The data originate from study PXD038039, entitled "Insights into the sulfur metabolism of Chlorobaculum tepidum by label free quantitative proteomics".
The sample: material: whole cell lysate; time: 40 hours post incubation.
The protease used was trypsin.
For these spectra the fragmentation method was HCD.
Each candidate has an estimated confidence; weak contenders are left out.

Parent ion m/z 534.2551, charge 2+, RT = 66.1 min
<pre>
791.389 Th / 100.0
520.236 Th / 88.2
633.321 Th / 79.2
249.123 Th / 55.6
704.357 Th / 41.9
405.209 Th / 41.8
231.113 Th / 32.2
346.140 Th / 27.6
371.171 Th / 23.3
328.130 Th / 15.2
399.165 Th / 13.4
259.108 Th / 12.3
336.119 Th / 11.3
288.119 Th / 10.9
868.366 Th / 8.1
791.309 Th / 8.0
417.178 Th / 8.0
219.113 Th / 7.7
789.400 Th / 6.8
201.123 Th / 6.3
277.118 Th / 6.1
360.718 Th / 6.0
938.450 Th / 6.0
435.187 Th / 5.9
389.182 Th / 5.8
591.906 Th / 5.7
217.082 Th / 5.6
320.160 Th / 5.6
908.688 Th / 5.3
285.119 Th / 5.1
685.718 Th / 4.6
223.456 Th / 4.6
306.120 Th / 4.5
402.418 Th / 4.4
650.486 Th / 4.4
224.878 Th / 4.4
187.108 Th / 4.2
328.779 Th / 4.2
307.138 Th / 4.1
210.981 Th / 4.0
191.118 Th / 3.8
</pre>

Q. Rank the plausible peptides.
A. EFSAIDTER
Confidence: 0.99
Lower-ranked matches: none

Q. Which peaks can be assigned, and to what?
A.
m/z 791.389: y7
m/z 520.236: y4
m/z 633.321: y5
m/z 249.123: a2
m/z 704.357: y6
m/z 405.209: y3
m/z 346.140: b3-H2O
m/z 259.108: b2-H2O
m/z 417.178: b4-H2O
m/z 277.118: b2
m/z 938.450: y8
m/z 435.187: b4
m/z 217.082: int. DT

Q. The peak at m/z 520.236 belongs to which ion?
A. m/z 520.236 is labelled y4, which refers to the last 4 residues (DTER), charge 1+.

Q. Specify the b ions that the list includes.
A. b2 and b4.